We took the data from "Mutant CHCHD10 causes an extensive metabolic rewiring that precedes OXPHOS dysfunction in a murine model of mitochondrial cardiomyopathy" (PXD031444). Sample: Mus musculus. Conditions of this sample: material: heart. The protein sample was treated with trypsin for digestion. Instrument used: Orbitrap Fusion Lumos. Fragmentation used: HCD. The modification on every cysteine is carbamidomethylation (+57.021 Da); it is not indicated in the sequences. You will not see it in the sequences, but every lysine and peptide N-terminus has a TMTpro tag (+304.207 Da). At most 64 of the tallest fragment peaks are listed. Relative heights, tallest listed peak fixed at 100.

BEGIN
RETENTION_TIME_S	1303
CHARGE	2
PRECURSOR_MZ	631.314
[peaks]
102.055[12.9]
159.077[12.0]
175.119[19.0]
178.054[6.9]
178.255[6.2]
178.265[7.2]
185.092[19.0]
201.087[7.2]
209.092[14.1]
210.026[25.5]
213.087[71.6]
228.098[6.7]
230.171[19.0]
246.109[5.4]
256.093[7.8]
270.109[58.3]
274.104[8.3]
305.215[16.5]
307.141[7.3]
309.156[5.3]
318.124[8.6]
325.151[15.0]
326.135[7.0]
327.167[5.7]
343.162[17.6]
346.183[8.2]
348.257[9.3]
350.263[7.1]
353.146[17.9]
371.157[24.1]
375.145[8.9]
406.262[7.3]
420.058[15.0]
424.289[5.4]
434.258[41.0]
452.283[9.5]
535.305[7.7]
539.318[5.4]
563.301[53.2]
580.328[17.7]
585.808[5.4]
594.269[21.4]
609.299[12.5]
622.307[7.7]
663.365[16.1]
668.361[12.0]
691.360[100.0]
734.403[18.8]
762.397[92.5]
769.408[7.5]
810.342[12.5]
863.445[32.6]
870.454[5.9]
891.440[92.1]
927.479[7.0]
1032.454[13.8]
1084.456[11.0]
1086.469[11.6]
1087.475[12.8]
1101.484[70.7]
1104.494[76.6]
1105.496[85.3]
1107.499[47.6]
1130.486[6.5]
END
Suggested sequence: FSETTGCR
Est. probability: 90%
Chemical formula: C46[13C]7H85N13[15N]2O18S | Monoisotopic mass: 1260.6093 Da | Cleavages seen: 7 of 7 | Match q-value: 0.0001 | From protein: Aspartyl/asparaginyl beta-hydroxylase (Asph, Q8BSY0) | Protein's organism: Mus musculus | Order not fixed by the main ion series: none
Interpreted peaks:
mz,ion
102.055,E immonium
175.119,y1
305.215,intact tag
318.124,y2-NH3
375.145,y3-NH3
424.289,a1
452.283,b1
539.318,b2
594.269,y5
622.307,parent-H2O²⁺
668.361,b3
769.408,b4
810.342,y7
870.454,b5
927.479,b6